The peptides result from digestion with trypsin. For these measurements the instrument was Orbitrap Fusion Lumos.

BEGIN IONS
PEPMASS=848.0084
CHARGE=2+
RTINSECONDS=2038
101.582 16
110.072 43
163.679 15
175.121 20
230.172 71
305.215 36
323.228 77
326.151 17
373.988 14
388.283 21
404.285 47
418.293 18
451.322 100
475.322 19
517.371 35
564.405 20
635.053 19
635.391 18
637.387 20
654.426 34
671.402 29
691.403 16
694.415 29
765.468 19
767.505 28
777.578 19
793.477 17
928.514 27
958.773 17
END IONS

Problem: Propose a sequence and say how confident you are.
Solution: [TMTpro]-VLHLYQGEK[TMTpro]
Confidence in the match: secure, 99%

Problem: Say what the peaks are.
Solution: 110.072: immonium H, 305.215: whole tag, 404.285: b1, 451.322: y1, 517.371: b2, 637.387: y3, 654.426: b3, 767.505: b4, 928.514: y5

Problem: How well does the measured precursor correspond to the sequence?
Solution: Theoretical m/z = 848.0079, thus error = +0.6 ppm.

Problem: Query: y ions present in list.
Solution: y1, y3 and y5.